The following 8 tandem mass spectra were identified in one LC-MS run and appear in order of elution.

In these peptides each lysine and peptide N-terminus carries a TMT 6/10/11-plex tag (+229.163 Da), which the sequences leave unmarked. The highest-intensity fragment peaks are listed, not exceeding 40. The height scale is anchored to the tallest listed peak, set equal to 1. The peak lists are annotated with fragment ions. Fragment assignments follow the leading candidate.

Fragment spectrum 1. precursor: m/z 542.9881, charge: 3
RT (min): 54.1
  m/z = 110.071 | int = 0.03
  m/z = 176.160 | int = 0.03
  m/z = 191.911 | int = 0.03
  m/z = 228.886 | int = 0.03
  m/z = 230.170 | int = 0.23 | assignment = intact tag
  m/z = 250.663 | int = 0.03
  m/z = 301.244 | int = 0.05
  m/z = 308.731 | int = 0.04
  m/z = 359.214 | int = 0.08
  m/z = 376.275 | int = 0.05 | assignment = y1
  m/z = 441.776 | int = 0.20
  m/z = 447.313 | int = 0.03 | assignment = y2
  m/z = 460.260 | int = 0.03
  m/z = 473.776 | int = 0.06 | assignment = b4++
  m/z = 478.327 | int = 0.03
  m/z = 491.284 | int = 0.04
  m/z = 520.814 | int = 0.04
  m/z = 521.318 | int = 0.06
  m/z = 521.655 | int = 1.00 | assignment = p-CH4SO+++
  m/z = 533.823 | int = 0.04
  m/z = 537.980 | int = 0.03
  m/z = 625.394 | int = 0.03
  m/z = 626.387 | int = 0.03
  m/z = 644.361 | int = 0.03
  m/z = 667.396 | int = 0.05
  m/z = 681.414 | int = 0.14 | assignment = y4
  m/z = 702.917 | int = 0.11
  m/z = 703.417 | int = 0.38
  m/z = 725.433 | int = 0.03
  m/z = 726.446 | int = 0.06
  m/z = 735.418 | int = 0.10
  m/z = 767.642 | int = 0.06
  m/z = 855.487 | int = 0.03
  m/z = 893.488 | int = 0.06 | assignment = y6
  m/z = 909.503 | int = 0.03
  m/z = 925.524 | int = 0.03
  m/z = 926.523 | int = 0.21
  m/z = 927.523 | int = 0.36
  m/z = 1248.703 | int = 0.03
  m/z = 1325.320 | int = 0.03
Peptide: M(ox)KPDSFAK
Confidence: fairly high
Close rivals: none
Theoretical neutral mass: 1625.9419 Da
Order not shown by the fragments: M1-K2, P3-D4, S5-F6

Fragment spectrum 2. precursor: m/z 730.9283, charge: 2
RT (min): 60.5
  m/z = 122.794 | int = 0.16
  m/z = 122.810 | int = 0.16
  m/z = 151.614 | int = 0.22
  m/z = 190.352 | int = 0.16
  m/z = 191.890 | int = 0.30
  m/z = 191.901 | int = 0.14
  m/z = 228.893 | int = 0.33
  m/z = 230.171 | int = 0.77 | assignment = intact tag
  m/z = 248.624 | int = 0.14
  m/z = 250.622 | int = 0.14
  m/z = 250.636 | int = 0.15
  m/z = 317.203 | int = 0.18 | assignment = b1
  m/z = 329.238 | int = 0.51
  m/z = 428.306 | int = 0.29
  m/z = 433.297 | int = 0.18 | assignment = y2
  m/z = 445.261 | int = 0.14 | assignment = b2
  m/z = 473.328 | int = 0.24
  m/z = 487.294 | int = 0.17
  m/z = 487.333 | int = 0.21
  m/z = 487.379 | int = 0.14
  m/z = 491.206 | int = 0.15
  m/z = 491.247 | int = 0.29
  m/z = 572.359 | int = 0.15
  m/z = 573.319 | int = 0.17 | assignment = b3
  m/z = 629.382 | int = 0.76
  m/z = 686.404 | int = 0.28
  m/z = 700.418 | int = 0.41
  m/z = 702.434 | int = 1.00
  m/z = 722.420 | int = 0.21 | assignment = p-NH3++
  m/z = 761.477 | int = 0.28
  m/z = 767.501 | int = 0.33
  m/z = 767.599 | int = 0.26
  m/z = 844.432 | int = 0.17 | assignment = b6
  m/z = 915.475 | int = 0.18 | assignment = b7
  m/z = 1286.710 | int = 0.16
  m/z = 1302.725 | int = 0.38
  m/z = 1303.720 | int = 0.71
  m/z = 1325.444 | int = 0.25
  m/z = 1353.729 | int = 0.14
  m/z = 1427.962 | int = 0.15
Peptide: SQQAEAALGK
Confidence: fairly high
Close rivals: none
Theoretical neutral mass: 1459.8400 Da
Order not shown by the fragments: A4-A6, G9-K10

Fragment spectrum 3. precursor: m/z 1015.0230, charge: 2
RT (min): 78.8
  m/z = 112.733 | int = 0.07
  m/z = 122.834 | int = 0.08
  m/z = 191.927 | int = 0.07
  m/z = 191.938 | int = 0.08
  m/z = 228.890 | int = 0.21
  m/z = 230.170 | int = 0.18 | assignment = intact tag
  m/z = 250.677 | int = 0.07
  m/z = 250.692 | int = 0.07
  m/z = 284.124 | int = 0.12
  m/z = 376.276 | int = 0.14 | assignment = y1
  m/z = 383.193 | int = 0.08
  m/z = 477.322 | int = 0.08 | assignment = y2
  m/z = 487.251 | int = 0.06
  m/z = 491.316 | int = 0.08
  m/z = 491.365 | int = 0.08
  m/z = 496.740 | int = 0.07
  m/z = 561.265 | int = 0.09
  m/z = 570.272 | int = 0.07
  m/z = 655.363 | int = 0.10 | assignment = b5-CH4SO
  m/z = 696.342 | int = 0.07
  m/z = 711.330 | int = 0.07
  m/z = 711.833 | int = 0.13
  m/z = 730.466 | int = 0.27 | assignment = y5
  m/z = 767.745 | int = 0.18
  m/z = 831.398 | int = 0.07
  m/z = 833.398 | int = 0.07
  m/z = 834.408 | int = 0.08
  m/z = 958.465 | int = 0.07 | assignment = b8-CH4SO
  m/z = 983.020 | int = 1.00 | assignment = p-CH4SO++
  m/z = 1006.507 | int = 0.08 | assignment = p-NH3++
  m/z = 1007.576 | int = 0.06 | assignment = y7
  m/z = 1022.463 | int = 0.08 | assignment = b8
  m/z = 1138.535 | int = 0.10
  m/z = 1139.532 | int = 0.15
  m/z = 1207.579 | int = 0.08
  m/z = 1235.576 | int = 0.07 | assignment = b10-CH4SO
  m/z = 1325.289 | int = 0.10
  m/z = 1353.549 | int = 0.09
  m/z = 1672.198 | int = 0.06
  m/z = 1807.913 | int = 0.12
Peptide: GLM(ox)GDTSDNYPGVTK
Confidence: fairly high
Close rivals: none
Theoretical neutral mass: 2028.0240 Da
Order not shown by the fragments: G1-D8, N9-Y10, P11-V13

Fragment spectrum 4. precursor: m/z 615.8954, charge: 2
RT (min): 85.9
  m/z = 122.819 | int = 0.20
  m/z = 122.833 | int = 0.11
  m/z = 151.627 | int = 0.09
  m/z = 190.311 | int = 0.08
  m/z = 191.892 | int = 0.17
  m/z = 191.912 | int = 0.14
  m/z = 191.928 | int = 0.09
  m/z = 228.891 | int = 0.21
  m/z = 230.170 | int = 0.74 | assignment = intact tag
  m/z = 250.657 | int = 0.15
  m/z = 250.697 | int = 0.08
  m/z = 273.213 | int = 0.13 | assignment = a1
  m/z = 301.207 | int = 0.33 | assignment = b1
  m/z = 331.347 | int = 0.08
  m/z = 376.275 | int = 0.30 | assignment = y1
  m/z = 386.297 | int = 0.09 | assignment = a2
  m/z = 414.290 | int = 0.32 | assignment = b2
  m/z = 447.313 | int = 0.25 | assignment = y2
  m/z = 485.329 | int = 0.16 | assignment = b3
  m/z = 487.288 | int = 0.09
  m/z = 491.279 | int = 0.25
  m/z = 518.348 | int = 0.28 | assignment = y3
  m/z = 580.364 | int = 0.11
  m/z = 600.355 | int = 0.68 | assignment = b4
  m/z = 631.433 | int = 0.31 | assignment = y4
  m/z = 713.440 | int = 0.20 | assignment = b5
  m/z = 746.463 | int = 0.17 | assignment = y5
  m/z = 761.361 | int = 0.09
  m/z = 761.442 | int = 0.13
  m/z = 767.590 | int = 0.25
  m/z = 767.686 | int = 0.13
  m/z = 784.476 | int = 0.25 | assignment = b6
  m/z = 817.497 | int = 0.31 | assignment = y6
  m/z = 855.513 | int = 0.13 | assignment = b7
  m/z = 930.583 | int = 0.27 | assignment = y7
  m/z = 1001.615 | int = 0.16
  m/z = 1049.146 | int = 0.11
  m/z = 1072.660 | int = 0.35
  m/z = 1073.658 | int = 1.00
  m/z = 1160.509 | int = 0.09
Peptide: AIADIAAK
Confidence: high
Close rivals: none
Theoretical neutral mass: 1229.7749 Da
Order not shown by the fragments: none

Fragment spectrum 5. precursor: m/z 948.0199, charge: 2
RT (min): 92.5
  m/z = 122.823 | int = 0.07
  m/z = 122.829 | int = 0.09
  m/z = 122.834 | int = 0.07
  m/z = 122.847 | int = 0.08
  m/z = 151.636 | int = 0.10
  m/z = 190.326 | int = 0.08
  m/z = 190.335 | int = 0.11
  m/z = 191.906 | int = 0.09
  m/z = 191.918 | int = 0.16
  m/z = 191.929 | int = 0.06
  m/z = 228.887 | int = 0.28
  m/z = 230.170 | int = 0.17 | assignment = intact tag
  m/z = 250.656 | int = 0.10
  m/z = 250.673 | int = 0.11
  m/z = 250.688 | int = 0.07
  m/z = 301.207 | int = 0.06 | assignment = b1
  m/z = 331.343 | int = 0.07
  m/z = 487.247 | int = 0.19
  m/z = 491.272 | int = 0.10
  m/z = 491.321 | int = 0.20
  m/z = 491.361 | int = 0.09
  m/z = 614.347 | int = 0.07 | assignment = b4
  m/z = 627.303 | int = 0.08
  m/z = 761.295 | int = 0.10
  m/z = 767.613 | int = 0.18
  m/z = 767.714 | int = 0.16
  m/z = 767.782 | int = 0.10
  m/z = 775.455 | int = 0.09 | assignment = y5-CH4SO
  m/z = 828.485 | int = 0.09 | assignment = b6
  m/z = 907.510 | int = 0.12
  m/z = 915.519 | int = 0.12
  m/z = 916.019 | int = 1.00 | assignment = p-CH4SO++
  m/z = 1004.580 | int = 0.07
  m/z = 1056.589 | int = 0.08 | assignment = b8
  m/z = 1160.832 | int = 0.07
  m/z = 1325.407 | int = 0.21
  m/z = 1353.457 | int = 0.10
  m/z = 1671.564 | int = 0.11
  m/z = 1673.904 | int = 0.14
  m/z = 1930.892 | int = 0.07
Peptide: ANQATLLDTNTM(ox)K
Confidence: fairly high
Close rivals: none
Theoretical neutral mass: 1894.0236 Da
Order not shown by the fragments: N2-A4, T5-L6, L7-D8, T9-K13

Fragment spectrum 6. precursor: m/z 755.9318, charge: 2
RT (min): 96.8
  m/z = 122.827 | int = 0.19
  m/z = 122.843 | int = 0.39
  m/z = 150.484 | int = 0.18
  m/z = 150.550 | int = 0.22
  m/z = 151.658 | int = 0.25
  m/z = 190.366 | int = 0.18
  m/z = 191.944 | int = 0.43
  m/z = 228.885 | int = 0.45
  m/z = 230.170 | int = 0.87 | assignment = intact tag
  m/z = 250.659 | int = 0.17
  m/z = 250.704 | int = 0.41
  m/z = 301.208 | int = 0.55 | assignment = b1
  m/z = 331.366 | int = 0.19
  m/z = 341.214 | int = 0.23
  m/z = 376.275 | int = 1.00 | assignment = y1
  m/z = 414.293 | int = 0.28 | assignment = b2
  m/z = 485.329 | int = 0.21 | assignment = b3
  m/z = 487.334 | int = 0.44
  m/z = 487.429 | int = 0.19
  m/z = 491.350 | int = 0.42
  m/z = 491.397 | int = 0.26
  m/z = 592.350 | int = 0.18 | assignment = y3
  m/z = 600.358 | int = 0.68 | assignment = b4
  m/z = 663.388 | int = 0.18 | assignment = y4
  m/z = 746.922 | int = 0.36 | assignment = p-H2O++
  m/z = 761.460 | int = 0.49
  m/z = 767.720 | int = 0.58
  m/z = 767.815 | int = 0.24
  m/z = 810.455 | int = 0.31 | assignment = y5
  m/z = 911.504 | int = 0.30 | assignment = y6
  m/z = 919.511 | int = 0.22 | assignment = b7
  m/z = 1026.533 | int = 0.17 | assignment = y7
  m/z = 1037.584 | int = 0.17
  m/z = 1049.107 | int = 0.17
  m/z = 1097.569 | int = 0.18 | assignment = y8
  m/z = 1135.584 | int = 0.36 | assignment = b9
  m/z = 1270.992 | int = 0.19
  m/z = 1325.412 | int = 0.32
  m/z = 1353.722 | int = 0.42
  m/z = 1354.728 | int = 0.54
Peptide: ALADTFATDK
Confidence: high
Close rivals: none
Theoretical neutral mass: 1509.8445 Da
Order not shown by the fragments: T8-D9

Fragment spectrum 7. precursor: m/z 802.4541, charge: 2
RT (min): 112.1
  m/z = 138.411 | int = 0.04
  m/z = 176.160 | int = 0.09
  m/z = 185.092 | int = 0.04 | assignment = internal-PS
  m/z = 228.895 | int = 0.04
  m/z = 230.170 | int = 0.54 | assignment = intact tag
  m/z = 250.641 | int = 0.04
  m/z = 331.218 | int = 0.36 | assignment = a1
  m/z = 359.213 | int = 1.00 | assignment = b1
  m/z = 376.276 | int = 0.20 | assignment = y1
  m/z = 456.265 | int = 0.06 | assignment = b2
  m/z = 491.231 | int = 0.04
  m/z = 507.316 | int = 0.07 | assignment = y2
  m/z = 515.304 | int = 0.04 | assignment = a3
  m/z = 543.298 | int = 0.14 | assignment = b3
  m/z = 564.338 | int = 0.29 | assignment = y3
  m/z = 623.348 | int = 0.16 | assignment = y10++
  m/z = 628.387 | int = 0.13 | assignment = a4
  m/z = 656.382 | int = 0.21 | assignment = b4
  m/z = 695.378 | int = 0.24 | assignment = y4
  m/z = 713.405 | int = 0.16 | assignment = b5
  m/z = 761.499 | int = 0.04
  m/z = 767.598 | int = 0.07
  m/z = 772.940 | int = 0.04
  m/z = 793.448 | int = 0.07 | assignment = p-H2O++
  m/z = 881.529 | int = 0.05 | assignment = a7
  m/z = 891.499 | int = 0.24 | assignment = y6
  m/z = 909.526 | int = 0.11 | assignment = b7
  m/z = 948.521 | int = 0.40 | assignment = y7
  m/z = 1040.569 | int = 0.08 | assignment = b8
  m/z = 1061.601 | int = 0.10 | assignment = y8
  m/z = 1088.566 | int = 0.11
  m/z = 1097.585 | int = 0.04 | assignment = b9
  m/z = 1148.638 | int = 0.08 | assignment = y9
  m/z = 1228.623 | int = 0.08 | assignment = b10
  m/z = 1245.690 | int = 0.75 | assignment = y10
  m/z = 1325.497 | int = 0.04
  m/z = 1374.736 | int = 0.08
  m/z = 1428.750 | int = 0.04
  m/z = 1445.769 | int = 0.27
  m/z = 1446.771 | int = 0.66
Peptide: EPSLGPVMGMK
Confidence: high
Close rivals: none
Theoretical neutral mass: 1602.8879 Da
Order not shown by the fragments: P6-V7

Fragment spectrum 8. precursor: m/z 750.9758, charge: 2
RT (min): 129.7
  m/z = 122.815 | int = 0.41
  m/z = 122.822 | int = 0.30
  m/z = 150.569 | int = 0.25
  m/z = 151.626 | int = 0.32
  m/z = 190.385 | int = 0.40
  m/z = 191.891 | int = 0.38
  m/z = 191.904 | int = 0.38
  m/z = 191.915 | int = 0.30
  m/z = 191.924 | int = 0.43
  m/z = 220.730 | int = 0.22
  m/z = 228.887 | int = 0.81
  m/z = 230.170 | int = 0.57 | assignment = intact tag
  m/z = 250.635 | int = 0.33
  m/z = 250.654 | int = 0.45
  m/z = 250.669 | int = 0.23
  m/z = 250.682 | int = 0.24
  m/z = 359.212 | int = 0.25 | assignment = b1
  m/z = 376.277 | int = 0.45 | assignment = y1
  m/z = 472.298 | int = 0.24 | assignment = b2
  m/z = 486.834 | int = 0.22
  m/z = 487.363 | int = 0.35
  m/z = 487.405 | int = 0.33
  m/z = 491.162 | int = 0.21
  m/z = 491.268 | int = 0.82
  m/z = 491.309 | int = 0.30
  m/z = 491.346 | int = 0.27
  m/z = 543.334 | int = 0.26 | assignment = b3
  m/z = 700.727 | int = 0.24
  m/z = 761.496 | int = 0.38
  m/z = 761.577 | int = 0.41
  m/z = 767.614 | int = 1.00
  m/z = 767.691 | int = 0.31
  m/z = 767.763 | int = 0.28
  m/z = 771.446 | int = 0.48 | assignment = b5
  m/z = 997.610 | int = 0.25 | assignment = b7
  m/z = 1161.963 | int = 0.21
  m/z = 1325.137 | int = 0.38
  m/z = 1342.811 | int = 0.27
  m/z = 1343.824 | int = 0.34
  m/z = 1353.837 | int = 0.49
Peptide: EIALDLIQK
Confidence: fairly high
Close rivals: none
Theoretical neutral mass: 1499.9329 Da
Order not shown by the fragments: L4-D5

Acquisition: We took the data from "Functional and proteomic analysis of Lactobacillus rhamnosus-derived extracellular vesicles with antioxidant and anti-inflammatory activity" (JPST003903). Sample source (organism): Lacticaseibacillus rhamnosus. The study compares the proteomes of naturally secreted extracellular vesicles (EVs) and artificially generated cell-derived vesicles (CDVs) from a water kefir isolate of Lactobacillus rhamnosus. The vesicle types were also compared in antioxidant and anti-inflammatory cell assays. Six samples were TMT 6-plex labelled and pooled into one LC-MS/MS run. Recorded for this sample: strain: BS-Pro-8 (KCTC 15876BP); material: bacterial vesicles (extracellular vesicles and cell-derived vesicles, pooled); method: TMT 6-plex, nano-LC C18, Orbitrap Exploris 480; tmt channels: extracellular vesicles and cell-derived vesicles. The sample was digested using trypsin. The fragments were produced by HCD.